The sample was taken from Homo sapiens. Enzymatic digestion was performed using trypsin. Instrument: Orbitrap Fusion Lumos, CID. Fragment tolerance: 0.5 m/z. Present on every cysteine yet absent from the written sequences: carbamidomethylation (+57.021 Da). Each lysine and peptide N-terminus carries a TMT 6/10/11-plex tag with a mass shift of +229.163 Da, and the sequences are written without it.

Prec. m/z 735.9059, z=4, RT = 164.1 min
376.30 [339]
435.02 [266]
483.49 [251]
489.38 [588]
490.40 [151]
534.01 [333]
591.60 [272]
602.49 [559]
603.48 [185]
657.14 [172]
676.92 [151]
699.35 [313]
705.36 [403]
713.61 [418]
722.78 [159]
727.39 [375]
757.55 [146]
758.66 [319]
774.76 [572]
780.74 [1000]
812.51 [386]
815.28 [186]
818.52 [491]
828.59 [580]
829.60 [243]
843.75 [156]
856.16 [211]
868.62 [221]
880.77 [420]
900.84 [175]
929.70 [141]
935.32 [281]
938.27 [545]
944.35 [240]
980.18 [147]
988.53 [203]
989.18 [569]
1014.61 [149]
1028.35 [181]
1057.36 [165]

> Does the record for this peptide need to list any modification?
No, there is none to report.

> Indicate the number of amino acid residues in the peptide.
Length: 22 residues.

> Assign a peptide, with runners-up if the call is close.
TLITVAHTDGNYLGNSWHEILK
Estimated confidence: 99%
Competing matches: none close

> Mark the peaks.
376.30 = y1 | 489.38 = y2 | 602.49 = y3 | 868.62 = y5 | 435.02 = y5++ | 657.14 = y9++ | 713.61 = y10++ | 880.77 = y13++ | 938.27 = y14++ | 988.53 = y15++ | 1057.36 = y16++ | 705.36 = y16+++ | 757.55 = b5 | 828.59 = b6 | 483.49 = b7++ | 534.01 = b8++ | 591.60 = b9++ | 676.92 = b11++ | 758.66 = b12++ | 815.28 = b13++ | 843.75 = b14++ | 900.84 = b15++ | 944.35 = b16++ | 780.74 = b19+++ | 818.52 = b20+++ | 856.16 = b21+++ | 490.40 = y2 isotope | 603.48 = y3 isotope | 829.60 = b6 isotope